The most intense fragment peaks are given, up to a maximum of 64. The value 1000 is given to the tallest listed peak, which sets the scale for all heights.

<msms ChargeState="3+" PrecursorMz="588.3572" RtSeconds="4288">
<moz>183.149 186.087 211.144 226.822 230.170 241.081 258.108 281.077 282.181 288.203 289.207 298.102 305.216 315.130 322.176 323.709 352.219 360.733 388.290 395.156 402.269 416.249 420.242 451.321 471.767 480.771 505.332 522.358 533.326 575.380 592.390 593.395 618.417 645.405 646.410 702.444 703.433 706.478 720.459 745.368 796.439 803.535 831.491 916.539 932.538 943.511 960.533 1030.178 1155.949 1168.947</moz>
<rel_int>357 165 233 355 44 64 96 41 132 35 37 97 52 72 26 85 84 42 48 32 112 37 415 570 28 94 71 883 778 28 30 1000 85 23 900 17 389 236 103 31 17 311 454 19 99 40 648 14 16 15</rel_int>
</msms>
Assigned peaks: [(451.321, "y1 +K(+304.21)"), (522.358, "y2 +A"), (593.395, "y3 +A"), (706.478, "y4 +L"), (803.535, "y5 +P"), (402.269, "y5^2"), (420.242, "b1 +(+304.21)-D"), (533.326, "b2 +L"), (646.410, "b3 +L"), (703.433, "b4 +G"), (831.491, "b5 +Q"), (960.533, "b6 +E"), (943.511, "b6-17"), (505.332, "a2"), (618.417, "a3"), (932.538, "a6"), (183.149, "int(PL-28)"), (186.087, "int(GQ)"), (211.144, "int(PL)"), (258.108, "int(QE)"), (282.181, "int(PLA)"), (315.130, "int(GQE)"), (305.216, "tag ion")]
Assignment: (+304.21)-DLLGQEPLAAK(+304.21) (99%)
Modified residues: a TMTpro tag on the N-terminus and a TMTpro tag on K11
Calculated mass: 1762.0486 Da
Precursor error: +0.7 ppm
Intensity explained: 85%
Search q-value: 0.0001
Protein's organism: Bdellovibrio bacteriovorus
Observed mass: 1762.050 Da
Residues the ladder does not order: none

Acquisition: Organism: Bdellovibrio bacteriovorus HD100. Recorded for this sample: strain: HD100 and K-12 MG1655; material: cell pellet; genotype: wild type; medium: Ca/HEPES buffer. Protease: trypsin. Tandem mass spectra were obtained on Orbitrap Fusion Lumos.